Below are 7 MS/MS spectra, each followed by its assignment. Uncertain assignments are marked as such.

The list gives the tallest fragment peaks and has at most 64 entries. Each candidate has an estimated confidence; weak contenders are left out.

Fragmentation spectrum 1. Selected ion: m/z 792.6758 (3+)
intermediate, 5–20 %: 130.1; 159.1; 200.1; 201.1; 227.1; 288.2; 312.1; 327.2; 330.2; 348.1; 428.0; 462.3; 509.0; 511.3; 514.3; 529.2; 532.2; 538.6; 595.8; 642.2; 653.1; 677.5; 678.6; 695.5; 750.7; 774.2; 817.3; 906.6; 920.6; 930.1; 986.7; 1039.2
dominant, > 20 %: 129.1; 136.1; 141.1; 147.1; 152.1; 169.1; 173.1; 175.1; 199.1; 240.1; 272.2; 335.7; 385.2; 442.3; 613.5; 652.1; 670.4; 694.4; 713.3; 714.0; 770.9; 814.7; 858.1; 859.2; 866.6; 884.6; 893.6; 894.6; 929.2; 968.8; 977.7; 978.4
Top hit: LLPAAS[Phospho]S[Phospho]DAESGTGSSDREPIR
Conf.: 0.35
Also possible: LLPAAS[Phospho]SDAES[Phospho]GTGSSDREPIR (confidence 0.15); LLPAASS[Phospho]DAES[Phospho]GTGSSDREPIR (confidence 0.10); LLPAAS[Phospho]SDAESGT[Phospho]GSSDREPIR (confidence 0.05); anything else (confidence 0.35)
Positional isomers that this scan does not fully resolve.
Measured neutral mass: 2375.006 Da
Ion assignments, taking the likeliest candidate: a2 = 199.1 | y1 = 175.1 | y3 = 385.2 | y5^2 = 335.7 | y5 = 670.4 | y4 = 514.3 | b2 = 227.1 | y2 = 288.2 | b8-H3PO4 = 817.3

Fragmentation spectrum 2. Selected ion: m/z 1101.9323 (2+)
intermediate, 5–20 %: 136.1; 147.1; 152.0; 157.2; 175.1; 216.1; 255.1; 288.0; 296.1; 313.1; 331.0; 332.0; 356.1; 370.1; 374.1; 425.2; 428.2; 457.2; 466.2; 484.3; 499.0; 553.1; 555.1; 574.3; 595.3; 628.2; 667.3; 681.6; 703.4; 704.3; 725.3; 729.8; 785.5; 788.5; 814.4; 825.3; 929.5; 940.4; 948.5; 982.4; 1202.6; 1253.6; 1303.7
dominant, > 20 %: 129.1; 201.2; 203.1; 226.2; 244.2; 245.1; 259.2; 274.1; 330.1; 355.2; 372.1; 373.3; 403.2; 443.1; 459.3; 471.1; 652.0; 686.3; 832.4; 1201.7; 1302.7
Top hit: SDAEEDGVTGS[Phospho]QDEEDSKPK
Conf.: 0.80
Also possible: SDAEEDGVT[Phospho]GSQDEEDSKPK (confidence 0.20)
Positional isomers that this scan does not fully resolve.
Protein's organism: Mus musculus; Measured neutral mass: 2201.850 Da
Ion assignments, taking the likeliest candidate: y2 = 244.2 | b3 = 274.1 | b2 = 203.1 | y1-H2O = 129.1 | b4 = 403.2 | y11-H3PO4 = 1201.7 | y12-H3PO4 = 1302.7 | b7-H2O = 686.3 | y2-H2O = 226.2 | y7 = 832.4 | y3 = 372.1 | y4 = 459.3 | y12-H3PO4^2 = 652.0 | y14-H3PO4^2 = 729.8 | y11-H3PO4+i = 1202.6 | y12-H3PO4+i = 1303.7 | y1 = 147.1 | y7-H2O = 814.4 | y6 = 703.4 | y5 = 574.3 | a2 = 175.1

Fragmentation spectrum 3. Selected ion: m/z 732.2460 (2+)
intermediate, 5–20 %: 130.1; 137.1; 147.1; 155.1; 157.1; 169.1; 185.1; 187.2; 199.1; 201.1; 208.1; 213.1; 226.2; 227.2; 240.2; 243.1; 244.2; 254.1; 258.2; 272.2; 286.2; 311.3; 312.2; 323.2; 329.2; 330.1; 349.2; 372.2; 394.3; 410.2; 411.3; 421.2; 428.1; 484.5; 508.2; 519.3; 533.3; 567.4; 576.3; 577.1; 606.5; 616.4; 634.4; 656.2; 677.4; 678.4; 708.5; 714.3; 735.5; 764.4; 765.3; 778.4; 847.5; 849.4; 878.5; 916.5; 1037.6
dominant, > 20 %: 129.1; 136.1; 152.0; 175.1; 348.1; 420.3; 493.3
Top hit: SPS[Phospho]S[Phospho]S[Phospho]TGSIASSR
Conf.: 0.60
Also possible: S[Phospho]PSS[Phospho]S[Phospho]TGSIASSR (confidence 0.15); SPS[Phospho]S[Phospho]ST[Phospho]GSIASSR (confidence 0.10); anything else (confidence 0.15)
Positional isomers that this scan does not fully resolve.
Protein's organism: Mus musculus; Measured neutral mass: 1462.477 Da
Ion assignments, taking the likeliest candidate: y1 = 175.1 | y4 = 420.3 | y7 = 677.4 | b2 = 185.1 | b3-H3PO4 = 254.1 | a2 or y1-H2O = 157.1 | y8 = 778.4 | y3 = 349.2 | y2-H2O = 244.2 | y5 = 533.3 | y9-H3PO4 = 847.5 | y7+i = 678.4

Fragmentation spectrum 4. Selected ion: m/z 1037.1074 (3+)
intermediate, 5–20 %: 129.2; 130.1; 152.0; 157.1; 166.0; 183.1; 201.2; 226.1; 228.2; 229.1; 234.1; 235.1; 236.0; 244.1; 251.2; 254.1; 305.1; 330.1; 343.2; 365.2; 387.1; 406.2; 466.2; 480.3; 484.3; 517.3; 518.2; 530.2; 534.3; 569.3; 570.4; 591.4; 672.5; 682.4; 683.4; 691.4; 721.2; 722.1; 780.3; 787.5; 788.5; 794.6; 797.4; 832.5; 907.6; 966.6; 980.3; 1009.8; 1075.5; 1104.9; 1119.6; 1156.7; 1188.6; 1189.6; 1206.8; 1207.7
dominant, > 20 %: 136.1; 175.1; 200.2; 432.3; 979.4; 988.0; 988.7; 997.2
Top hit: no confident match
Measured neutral mass: 3108.300 Da

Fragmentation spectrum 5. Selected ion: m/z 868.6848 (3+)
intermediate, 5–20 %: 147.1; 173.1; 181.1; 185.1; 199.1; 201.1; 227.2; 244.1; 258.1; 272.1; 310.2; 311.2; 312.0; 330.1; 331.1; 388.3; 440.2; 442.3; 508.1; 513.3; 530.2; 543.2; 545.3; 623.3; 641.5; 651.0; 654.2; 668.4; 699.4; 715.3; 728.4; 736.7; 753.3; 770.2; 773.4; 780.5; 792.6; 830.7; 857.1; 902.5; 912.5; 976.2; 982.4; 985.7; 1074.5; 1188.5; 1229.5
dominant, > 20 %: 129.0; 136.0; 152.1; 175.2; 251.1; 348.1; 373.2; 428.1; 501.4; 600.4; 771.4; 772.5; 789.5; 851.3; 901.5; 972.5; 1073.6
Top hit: S[Phospho]ASTESGFHNHT[Phospho]DTAEGDVLAAAR
Conf.: 0.35
Also possible: S[Phospho]ASTES[Phospho]GFHNHTDTAEGDVLAAAR (confidence 0.15); SAS[Phospho]TESGFHNHT[Phospho]DTAEGDVLAAAR (confidence 0.10); SAST[Phospho]ESGFHNHT[Phospho]DTAEGDVLAAAR (confidence 0.10); anything else (confidence 0.30)
Positional isomers that this scan does not fully resolve.
Measured neutral mass: 2603.033 Da
Ion assignments, taking the likeliest candidate: y8 = 772.5 | y1 = 175.2 | y10 = 972.5 | y6 = 600.4 | y9 = 901.5 | y11 = 1073.6 | y5 = 501.4 | y8+i = 773.4 | y12 = 1188.5 | b6-H3PO4 = 545.3 | y19-H3PO4^2 = 976.2 | y11+i = 1074.5 | y9+i = 902.5 | y4 = 388.3 | y16-H3PO4^2 = 830.7 | y7 = 715.3

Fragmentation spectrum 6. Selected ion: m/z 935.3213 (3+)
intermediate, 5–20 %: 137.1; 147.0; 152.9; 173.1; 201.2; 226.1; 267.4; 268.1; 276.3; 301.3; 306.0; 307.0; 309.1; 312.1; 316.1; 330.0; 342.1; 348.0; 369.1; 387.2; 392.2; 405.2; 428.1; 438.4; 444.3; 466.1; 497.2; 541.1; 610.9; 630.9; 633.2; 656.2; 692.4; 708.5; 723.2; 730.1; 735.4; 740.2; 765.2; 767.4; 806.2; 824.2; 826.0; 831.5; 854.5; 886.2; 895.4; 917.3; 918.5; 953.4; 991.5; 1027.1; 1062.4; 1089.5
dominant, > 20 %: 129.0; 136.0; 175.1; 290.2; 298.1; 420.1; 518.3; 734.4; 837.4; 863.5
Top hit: EGEAAGGDHET[Phospho]ES[Phospho]TS[Phospho]DKETDIDDR
Conf.: 0.35
Also possible: EGEAAGGDHETES[Phospho]T[Phospho]S[Phospho]DKETDIDDR (confidence 0.30); EGEAAGGDHET[Phospho]EST[Phospho]S[Phospho]DKETDIDDR (confidence 0.20); EGEAAGGDHET[Phospho]ES[Phospho]T[Phospho]SDKETDIDDR (confidence 0.10)
Positional isomers that this scan does not fully resolve.
Protein's organism: Mus musculus; Measured neutral mass: 2802.942 Da
Ion assignments, taking the likeliest candidate: y2 = 290.2 | y1 = 175.1 | y7 = 863.5 | y4 = 518.3 | y6 = 734.4 | y3 = 405.2 | y9-NH3 = 1089.5 | y6+i = 735.4 | b3 = 316.1 | b4 = 387.2 | y8 = 991.5 | b10 = 953.4 | y5 = 633.2

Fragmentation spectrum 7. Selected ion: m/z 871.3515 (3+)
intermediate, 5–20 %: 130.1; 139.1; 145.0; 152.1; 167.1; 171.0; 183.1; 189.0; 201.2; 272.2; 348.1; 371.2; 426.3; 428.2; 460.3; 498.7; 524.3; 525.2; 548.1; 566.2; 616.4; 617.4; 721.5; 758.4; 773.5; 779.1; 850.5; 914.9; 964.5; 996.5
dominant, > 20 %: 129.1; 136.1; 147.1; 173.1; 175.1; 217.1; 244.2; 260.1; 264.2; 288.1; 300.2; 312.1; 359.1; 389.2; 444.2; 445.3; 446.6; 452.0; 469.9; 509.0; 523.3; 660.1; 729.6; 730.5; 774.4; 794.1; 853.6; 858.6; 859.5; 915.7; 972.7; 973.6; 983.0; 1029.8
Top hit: unassigned
Measured neutral mass: 2611.033 Da

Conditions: Derived from Mus musculus. Instrument used: Orbitrap Fusion Lumos. The fragment scans are low resolution (about ±0.5 m/z).